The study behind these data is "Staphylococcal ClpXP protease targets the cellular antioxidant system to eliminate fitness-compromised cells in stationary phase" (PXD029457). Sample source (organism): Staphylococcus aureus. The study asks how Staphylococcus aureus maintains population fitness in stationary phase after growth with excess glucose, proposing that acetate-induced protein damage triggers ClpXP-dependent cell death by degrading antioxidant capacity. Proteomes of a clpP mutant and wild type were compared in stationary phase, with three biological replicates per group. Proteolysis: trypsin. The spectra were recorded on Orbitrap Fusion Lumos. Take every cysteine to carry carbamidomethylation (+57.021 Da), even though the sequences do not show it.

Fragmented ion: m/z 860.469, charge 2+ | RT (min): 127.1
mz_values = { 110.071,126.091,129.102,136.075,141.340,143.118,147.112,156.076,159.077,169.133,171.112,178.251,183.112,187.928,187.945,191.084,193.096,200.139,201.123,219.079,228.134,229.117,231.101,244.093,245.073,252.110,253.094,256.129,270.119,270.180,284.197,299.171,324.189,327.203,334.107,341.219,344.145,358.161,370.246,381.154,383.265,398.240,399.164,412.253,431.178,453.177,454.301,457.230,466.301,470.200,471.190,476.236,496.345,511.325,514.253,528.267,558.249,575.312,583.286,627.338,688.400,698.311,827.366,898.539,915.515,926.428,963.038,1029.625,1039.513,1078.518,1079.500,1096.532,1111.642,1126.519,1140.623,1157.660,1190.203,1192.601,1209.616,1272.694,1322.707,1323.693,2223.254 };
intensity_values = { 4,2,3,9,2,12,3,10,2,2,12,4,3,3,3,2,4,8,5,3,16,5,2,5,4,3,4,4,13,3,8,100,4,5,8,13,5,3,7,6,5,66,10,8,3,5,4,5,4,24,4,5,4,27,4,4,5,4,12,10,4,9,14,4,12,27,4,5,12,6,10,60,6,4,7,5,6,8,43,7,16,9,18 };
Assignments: 156.08 y_1 +H | 270.12 y_2 +N | 399.16 y_3 +E | 470.20 y_4 +A | 583.29 y_5 +I | 698.31 y_6 +D | 827.37 y_7 +E | 926.43 y_8 +V | 1039.51 y_9 +I | 1096.53 y_10 +G | 1209.62 y_11 +I | 1322.71 y_12 +I | 171.11 b_2 +AV | 299.17 b_3 +Q | 398.24 b_4 +V | 511.33 b_5 +I | 252.11 y_2-H2O | 253.09 y_2-NH3 | 381.15 y_3-H2O | 453.18 y_4-NH3 | 1078.52 y_10-H2O | 1079.50 y_10-NH3 | 1192.60 y_11-NH3 | 143.12 a_2 | 370.25 a_4 | 200.14 int. VQ-CO | 201.12 int. VE-CO | 228.13 int. VQ | 229.12 int. VE | 244.09 int. EN | 270.18 int. GIV | 284.20 int. IIG | 327.20 int. VQV | 341.22 int. QVI | 344.15 int. VED | 358.16 int. EDI | 383.27 int. VIIG | 454.30 int. QVII | 457.23 int. IVED | 110.07 immonium H
Sequence: AVQVIIGIVEDIAENH [confident, 99%]
Modified residues: none
Formula: C76H126N20O25
Calculated monoisotopic mass: 1718.9203 Da
Matched intensity: 74%
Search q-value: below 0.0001
Protein: Peptidase T (pepT, P65805)
Position in protein: 393-408
Neutral mass: 1718.923 Da
Stretches of unproven order: A1-V2